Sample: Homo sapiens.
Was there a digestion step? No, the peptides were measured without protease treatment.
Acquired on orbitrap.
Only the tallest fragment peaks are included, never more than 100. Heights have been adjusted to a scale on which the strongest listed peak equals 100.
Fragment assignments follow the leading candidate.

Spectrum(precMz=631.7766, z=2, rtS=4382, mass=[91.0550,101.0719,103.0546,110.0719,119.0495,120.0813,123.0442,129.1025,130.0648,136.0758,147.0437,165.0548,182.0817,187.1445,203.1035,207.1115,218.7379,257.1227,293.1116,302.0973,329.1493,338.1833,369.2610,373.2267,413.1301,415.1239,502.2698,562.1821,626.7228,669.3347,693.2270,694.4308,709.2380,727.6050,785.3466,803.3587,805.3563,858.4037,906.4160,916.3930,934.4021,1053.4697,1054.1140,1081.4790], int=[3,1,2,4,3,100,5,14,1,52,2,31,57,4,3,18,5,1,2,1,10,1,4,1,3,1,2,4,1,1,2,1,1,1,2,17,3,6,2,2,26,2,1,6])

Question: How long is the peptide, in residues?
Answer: Length: 10 residues.

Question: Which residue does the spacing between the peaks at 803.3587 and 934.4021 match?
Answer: The gap comes to 131.0434. The residue that fits is methionine (M), residue mass 131.0405.

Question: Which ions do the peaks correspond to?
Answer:
- y1, 182.08
- y2, 329.15
- b3, 373.23
- b4, 502.27
- b7, 803.36
- b8, 934.40
- b9, 1081.48
- b7-H2O, 785.35
- b8-H2O, 916.39
- a9, 1053.47
- EGD internal, 302.10
- immonium F, 120.08
- immonium Y, 136.08

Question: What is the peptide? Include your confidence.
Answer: KLMEEGDMFY
Match probability: 99%

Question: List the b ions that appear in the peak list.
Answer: b3, b4, b7, b8 and b9.

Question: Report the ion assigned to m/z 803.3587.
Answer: That peak, m/z 803.3587, is b7: the first 7 residues (KLMEEGD), charge 1+.

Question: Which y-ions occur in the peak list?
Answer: y1 and y2.